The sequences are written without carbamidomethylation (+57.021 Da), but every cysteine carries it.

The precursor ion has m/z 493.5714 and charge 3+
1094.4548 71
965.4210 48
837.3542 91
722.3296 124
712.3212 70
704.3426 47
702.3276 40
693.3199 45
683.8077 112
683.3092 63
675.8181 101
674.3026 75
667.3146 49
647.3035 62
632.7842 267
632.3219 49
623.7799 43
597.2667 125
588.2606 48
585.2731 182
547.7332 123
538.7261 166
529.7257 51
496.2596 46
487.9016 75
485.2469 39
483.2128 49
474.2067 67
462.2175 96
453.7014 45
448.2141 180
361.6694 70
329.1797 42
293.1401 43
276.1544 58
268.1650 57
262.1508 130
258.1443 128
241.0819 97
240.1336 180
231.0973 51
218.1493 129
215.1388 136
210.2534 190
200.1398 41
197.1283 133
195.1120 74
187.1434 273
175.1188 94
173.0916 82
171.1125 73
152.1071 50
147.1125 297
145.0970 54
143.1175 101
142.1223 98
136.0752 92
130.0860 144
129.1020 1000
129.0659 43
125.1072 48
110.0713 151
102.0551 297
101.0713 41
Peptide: LTAVEQDHHGESR, very high
Modifications: none
Backbone bonds with an ion: 11 of 12
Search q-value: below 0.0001
Neutral mass: 1477.692 Da
Order not shown by the fragments: G10-E11
Fragment matches:
- 101.0713: immonium Q
- 102.0551: immonium E
- 110.0713: immonium H
- 143.1175: int. AV-CO
- 145.0970: int. TA-CO
- 171.1125: int. AV
- 173.0916: int. TA
- 175.1188: y(1)
- 187.1434: a(2)
- 197.1283: b(2)-H2O
- 215.1388: b(2)
- 262.1508: y(2)
- 268.1650: b(3)-H2O
- 293.1401: y(5)(2+)
- 361.6694: y(6)(2+)
- 448.2141: y(4)
- 474.2067: y(8)-H2O(2+)
- 483.2128: y(8)(2+)
- 538.7261: y(9)-H2O(2+)
- 547.7332: y(9)(2+)
- 585.2731: y(5)
- 588.2606: y(10)-H2O(2+)
- 597.2667: y(10)(2+)
- 623.7799: y(11)-H2O(2+)
- 632.7842: y(11)(2+)
- 674.3026: y(12)-H2O(2+)
- 683.3092: y(12)(2+)
- 722.3296: y(6)
- 837.3542: y(7)
- 965.4210: y(8)
- 1094.4548: y(9)

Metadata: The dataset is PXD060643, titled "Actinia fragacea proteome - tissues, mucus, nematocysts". The origin of the sample is Actinia fragacea. The protein sample was treated with trypsin for digestion. Data were collected on Q Exactive HF.